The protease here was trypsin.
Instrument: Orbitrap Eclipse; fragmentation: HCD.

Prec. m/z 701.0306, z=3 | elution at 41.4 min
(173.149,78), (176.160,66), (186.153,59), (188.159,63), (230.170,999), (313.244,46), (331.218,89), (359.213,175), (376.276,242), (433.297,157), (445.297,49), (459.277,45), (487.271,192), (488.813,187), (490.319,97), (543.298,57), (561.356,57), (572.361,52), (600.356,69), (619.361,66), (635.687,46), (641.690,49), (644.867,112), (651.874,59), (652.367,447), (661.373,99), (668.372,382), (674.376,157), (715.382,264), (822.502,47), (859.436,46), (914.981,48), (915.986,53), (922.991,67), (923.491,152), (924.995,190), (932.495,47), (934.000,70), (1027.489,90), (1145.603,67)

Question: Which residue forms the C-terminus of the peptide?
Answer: Lysine, K.

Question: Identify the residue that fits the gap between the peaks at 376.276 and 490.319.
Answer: The difference is 114.043, which corresponds to asparagine (N), residue mass 114.043.

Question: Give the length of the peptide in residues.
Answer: 11 residues long.

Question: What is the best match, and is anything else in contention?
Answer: [TMT6plex]-EQIDQS[Phospho]DK[TMT6plex]ENK[TMT6plex]
Certainty: near certain
Competing matches: -

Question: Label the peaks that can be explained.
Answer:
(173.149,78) none, (176.160,66) none, (186.153,59) none, (188.159,63) none, (230.170,999) whole tag, (313.244,46) none, (331.218,89) a(1), (359.213,175) b(1), (376.276,242) y(1), (433.297,157) none, (445.297,49) none, (459.277,45) a(2), (487.271,192) b(2), (488.813,187) y(4)²⁺, (490.319,97) y(2), (543.298,57) none, (561.356,57) none, (572.361,52) a(3), (600.356,69) b(3), (619.361,66) y(3), (635.687,46) none, (641.690,49) none, (644.867,112) y(7)-H3PO4²⁺, (651.874,59) none, (652.367,447) none, (661.373,99) none, (668.372,382) precursor-H3PO4³⁺, (674.376,157) none, (715.382,264) b(4), (822.502,47) none, (859.436,46) none, (914.981,48) none, (915.986,53) none, (922.991,67) none, (923.491,152) none, (924.995,190) none, (932.495,47) none, (934.000,70) none, (1027.489,90) b(7)-H3PO4, (1145.603,67) none

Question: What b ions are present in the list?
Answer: b1, b2, b3 and b4.

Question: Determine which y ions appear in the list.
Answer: y1, y2, y3 and y4.

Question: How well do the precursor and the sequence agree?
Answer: The expected m/z is 701.0309, making the error -0.4 ppm.